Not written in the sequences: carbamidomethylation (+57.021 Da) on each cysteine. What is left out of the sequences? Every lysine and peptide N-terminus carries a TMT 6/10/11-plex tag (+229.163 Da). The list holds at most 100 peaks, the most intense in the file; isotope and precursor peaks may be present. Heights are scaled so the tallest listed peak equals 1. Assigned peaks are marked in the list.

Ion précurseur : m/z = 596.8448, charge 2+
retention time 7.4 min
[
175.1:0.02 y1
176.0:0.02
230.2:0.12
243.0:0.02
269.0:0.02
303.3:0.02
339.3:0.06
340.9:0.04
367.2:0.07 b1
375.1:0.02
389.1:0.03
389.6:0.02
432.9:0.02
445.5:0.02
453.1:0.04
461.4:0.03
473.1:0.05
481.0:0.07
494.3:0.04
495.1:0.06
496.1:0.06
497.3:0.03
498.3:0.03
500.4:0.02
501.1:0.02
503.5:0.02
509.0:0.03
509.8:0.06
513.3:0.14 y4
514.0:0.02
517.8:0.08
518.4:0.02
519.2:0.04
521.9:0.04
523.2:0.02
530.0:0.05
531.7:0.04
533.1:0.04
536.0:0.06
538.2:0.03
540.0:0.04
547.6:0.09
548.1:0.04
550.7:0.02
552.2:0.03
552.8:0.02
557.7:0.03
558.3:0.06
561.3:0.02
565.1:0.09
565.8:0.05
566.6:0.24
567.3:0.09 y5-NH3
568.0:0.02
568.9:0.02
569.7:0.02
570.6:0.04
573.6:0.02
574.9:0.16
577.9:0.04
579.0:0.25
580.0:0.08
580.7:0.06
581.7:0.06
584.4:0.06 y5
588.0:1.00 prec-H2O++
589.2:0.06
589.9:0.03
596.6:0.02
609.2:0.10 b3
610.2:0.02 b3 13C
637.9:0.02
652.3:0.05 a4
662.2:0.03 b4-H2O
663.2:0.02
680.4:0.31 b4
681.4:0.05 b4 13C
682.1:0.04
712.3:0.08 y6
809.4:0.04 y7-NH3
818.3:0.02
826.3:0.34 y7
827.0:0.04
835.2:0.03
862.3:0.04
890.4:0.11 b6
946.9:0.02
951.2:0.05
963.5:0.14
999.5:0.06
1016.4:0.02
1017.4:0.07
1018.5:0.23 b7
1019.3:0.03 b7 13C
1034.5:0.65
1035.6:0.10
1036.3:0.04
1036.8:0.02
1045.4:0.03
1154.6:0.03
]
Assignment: HNQAPIQR [99%]
Mods: only the fixed ones | Theoretical neutral mass: 1191.6675 Da | Mass error: +6.3 ppm | Matched intensity: 38% | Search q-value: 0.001 | Precursor neutral mass: 1191.675 Da | Order taken from the database: P5-I6

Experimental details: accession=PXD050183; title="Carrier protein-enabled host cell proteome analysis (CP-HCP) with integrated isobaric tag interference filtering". This one is from Escherichia coli. Experimental condition: strain: DH5-alpha; material: cell lysate digest; medium: LB broth. The peptides come from proteins digested with trypsin. Acquired on Orbitrap Fusion with CID. Low-resolution MS/MS; allow 0.5 m/z on fragment masses.